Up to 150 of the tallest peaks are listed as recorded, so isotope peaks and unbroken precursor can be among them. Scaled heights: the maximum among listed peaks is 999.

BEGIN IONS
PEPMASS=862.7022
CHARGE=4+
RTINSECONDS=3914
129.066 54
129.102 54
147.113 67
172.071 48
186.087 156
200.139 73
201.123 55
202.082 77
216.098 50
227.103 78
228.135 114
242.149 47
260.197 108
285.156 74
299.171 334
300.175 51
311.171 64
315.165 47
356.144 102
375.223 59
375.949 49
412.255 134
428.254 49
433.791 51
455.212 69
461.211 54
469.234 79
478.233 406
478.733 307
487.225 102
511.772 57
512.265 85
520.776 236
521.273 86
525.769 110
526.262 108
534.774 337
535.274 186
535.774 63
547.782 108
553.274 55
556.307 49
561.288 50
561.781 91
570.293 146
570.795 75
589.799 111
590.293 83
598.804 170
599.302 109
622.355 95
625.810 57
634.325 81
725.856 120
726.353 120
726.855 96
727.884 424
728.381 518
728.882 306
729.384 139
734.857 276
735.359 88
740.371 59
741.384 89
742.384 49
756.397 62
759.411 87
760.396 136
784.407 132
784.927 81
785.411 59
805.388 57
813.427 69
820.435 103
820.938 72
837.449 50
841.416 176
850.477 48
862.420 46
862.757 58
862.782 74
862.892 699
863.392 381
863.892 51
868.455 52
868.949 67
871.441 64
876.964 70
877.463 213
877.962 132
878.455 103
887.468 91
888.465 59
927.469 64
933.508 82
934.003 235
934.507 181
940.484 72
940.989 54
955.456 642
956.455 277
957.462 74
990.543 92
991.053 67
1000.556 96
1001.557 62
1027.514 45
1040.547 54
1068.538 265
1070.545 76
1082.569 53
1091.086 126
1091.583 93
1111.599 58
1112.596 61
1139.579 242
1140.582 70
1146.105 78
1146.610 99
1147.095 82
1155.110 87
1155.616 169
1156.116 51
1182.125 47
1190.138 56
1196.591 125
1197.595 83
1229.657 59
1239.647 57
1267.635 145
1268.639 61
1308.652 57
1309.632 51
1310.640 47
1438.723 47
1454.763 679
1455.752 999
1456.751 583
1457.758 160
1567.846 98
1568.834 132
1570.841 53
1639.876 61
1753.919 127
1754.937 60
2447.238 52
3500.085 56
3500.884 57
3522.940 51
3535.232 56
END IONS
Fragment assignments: none
Suggested sequence: unknown

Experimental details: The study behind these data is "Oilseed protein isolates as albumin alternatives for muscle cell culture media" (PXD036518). Experimental condition: organism: Glycine max; material: soybean protein isolate; extract: alkaline extraction, acid precipitation, soluble at pH 7.2, ultrafiltration 3 kDa. Cleaved with trypsin. Instrument: Orbitrap Exploris 480 (fragmentation by HCD).